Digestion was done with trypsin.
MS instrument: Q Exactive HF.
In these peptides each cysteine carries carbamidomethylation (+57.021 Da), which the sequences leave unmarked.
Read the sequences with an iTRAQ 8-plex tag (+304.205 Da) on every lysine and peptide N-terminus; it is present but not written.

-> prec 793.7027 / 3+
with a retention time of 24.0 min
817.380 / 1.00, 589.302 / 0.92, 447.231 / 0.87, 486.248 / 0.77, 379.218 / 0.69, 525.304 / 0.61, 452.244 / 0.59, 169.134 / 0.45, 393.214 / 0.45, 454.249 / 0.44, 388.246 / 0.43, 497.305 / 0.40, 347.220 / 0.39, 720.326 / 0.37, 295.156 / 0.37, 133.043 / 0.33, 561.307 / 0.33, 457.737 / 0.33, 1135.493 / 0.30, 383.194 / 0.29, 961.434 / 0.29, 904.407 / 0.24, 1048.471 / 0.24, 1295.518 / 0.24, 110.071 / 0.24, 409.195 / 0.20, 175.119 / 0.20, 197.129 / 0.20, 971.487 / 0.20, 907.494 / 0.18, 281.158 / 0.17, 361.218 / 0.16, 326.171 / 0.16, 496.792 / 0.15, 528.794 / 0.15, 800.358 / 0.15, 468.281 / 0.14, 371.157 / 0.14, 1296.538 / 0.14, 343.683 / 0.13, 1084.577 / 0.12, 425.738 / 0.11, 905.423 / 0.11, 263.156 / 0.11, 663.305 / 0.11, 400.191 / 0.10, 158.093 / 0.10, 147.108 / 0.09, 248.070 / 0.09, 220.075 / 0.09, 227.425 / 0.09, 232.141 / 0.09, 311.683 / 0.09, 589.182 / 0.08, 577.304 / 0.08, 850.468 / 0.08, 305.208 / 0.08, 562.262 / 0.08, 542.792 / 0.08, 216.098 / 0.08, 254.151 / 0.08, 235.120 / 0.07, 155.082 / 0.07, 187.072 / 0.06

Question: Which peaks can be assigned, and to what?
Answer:
mz,ion
110.071,imm(H)
133.043,imm(C(cam))
155.082,internal-PG
158.093,y1-NH3
169.134,internal-PV-CO
175.119,y1
187.072,internal-EG
197.129,internal-PV
216.098,internal-SQ
220.075,internal-CS-CO
232.141,y2
235.120,internal-HP
248.070,internal-CS
295.156,b2²⁺
326.171,internal-PVE
343.683,b3²⁺
371.157,internal-PGTD
383.194,internal-PVEG
393.214,b4²⁺
400.191,y8-H2O²⁺
409.195,y8²⁺
447.231,y4
452.244,b1
457.737,b5²⁺
486.248,b6²⁺
525.304,b2-CH4SO
542.792,b7²⁺
561.307,a2
562.262,y5
589.302,b2
663.305,y6
720.326,y7
800.358,y8-NH3
817.380,y8
850.468,b5-CH4SO
904.407,y9
907.494,b6-CH4SO
961.434,y10
971.487,b6
1048.471,y11
1084.577,b7
1135.493,y12
1295.518,y13

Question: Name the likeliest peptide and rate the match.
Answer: M(ox)HPVEGICSSGSPGTDSQGR
Conf.: high